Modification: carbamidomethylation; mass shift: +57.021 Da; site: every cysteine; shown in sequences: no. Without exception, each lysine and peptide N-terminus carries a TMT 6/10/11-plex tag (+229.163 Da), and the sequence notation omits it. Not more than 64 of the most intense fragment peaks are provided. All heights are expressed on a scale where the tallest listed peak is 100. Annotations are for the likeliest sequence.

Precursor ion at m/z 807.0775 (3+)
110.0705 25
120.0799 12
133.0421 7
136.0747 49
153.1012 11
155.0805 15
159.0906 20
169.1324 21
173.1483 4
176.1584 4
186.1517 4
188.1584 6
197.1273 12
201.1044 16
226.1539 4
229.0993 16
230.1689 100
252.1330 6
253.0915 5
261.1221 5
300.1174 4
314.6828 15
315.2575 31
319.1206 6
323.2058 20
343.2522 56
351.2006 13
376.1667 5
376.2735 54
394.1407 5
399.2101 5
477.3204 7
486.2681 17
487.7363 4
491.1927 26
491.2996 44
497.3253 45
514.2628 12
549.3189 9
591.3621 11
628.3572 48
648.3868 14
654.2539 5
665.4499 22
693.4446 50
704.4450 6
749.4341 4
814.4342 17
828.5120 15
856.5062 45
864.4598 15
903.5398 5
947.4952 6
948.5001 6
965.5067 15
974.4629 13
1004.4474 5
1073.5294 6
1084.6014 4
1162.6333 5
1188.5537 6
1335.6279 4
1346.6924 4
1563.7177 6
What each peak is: y1 376.2735; y2 491.2996; y3 628.3572; y3++ 314.6828; y4 814.4342; y5 974.4629; y5++ 487.7363; y6 1073.5294; y7 1188.5537; y8 1335.6279; y10 1563.7177; b1 343.2522; b3 497.3253; b5 693.4446; b6 856.5062; b8 1084.6014; b10 1346.6924; y4-NH3++ 399.2101; a1 315.2575; a5 665.4499; a6 828.5120; internal PG 155.0805; internal PV-CO 169.1324; internal PV 197.1273; internal PM-CO 201.1044; internal PM 229.0993; internal PGP 252.1330; internal HD 253.0915; internal YP 261.1221; internal PGPV 351.2006; internal PMF 376.1667; internal MFD 394.1407; internal PMFD 491.1927; internal PGPVY 514.2628; Imm-H 110.0705; Imm-F 120.0799; Imm-C(cam) 133.0421; Imm-Y 136.0747; Imm-W 159.0906; tag ion 230.1689
Rank 1: LPGPVYPMFDVCWHDK (prob. 0.99)
Modified residues: only the fixed ones; Formula: C108[13C]8H169N23[15N]2O27S2; Precursor mass error: -6.8 ppm; Explained intensity: 82%; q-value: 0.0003

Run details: The protease used was trypsin. Fragmentation was carried out by HCD.